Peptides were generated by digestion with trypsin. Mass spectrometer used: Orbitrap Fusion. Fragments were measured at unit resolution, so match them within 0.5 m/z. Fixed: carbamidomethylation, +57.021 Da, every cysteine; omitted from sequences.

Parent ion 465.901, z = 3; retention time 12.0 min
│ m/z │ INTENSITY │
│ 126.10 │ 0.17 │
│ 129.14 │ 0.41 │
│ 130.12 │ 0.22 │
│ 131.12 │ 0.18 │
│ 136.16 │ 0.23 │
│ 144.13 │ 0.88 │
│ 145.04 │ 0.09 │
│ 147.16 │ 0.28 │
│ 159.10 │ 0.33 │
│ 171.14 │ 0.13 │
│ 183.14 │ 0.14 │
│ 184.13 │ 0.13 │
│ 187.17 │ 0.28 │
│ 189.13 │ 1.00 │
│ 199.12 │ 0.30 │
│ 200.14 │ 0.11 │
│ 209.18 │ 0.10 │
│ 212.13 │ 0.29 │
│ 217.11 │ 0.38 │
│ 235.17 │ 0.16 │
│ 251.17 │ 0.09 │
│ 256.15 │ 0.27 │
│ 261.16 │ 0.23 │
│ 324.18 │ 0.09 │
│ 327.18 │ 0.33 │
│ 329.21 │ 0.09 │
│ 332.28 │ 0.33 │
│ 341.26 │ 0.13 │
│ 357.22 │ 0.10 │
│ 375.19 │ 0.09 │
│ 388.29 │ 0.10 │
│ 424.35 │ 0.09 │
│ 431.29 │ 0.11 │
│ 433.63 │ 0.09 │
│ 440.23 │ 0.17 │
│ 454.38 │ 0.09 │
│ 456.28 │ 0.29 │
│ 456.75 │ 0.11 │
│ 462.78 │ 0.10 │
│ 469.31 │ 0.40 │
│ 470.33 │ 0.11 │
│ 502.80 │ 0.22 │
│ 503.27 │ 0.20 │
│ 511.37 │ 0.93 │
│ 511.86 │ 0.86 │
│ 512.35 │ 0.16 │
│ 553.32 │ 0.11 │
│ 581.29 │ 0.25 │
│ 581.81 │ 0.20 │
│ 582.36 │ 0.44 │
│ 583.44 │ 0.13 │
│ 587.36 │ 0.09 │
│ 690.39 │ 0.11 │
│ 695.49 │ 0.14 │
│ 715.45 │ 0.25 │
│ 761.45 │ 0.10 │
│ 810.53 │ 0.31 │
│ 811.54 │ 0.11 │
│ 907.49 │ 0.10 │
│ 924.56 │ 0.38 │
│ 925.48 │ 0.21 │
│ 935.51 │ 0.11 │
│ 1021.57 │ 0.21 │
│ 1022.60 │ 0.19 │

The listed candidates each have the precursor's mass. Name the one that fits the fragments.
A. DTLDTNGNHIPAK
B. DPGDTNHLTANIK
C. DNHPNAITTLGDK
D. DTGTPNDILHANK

Choice D, DTGTPNDILHANK. Number of matched b and y ions: 2 for A, 5 for B, 5 for C and 15 for D.

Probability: 99%
Ion assignments: 129.14 [y1-H2O] | 147.16 [y1] | 189.13 [a2] | 199.12 [b2-H2O] | 217.11 [b2] | 235.17 [y4(2+)] | 256.15 [b3-H2O] | 261.16 [y2] | 332.28 [y3] | 357.22 [b4-H2O] | 375.19 [b4] | 462.78 [y8(2+)] | 469.31 [y4] | 470.33 [y4+i] | 511.37 [y9(2+)] | 582.36 [y5] | 583.44 [y5+i] | 695.49 [y6] | 810.53 [y7] | 811.54 [y7+i] | 907.49 [y8-NH3] | 924.56 [y8] | 925.48 [y8+i] | 1021.57 [y9]